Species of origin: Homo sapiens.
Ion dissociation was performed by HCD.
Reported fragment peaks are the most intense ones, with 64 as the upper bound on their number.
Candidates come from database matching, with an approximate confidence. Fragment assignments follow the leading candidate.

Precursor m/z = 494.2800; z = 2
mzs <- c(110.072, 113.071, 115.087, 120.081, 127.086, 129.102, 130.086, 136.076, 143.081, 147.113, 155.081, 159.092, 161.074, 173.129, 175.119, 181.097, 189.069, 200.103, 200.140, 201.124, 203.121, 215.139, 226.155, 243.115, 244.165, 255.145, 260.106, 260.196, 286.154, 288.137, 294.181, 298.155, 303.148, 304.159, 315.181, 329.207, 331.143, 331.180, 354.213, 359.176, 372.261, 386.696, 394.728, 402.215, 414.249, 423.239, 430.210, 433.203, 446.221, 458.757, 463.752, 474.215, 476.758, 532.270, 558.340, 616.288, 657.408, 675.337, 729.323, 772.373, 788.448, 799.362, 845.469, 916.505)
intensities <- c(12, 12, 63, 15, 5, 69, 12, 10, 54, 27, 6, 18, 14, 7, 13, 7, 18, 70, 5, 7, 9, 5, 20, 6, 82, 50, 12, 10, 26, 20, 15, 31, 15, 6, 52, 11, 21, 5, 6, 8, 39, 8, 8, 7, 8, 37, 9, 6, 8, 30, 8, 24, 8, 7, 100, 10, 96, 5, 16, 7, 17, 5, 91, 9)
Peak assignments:
147.113 y(1) +K
244.165 y(2) +P
372.261 y(3) +K
558.340 y(4) +W
657.408 y(5) +V
329.207 y(5)++
788.448 y(6) +M
394.728 y(6)++
845.469 y(7) +G
423.239 y(7)++
916.505 y(8) +A
458.757 y(8)++
143.081 b(2) +AA
200.103 b(3) +G
331.143 b(4) +M
430.210 b(5) +V
616.288 b(6) +W
129.102 y(1)-H2O
130.086 y(1)-NH3
226.155 y(2)-H2O
115.087 a(2)
303.148 a(4)
402.215 a(5)
161.074 internal GM-CO
189.069 internal GM
260.106 internal AGM
286.154 internal VW
288.137 internal GMV
315.181 internal WK
359.176 internal AGMV
414.249 internal VWK
474.215 internal GMVW
159.092 imm W
Likeliest peptide: AAGMVWKPK
Confidence in the match: probable, 90%
Modified residues: none
Calculated mass: 986.5372 Da
Mass error: +8.4 ppm
Share of listed intensity explained: 77%
Bonds covered: 8 of 8
Taxon: Homo sapiens
Order taken from the database: none